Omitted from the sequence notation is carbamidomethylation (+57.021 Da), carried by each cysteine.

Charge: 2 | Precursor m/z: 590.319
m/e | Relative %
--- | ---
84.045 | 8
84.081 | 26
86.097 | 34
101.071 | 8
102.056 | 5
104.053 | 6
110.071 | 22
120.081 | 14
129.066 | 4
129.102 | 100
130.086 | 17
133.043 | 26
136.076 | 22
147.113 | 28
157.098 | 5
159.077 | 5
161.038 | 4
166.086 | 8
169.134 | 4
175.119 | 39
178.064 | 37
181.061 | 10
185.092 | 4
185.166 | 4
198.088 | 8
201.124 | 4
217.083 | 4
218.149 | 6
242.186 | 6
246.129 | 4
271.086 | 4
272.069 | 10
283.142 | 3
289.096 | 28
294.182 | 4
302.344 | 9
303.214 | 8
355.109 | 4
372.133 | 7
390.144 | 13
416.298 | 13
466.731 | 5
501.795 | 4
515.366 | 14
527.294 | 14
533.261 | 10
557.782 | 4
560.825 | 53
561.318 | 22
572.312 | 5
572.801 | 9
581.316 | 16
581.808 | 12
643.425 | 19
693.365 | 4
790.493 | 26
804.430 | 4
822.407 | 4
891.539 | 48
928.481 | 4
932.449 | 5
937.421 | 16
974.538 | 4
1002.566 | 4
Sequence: CQTFQVLKR (99%)
Chemical formula: C51H86N16O14S
Theoretical neutral mass: 1178.6230 Da
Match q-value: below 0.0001
Species: Giardia duodenalis
Interpreted peaks: 175.119 (y1 +R); 303.214 (y2 +K); 416.298 (y3 +L); 515.366 (y4 +V); 643.425 (y5 +Q); 790.493 (y6 +F); 891.539 (y7 +T); 289.096 (b2 +CQ); 390.144 (b3 +T); 1002.566 (y8-NH3); 501.795 (y8-NH3^2); 271.086 (b2-H2O); 272.069 (b2-NH3); 372.133 (b3-H2O); 133.043 (a1); 581.316 (prec-H2O^2); 581.808 (prec-NH3^2); 84.045 (imm(Q-NH3)); 84.081 (imm(K-NH3)); 86.097 (imm(L/I)); 101.071 (imm(Q)); 120.081 (imm(F))

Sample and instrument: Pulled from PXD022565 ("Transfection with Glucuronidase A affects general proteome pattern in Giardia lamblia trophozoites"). Species: Giardia duodenalis assemblage B. Sample details: strain: WBC6; material: trophozoites; genotype: wild type (untransfected); medium: modified TYI-S-33. Digested with trypsin. Spectra were recorded on Q Exactive HF using HCD fragmentation.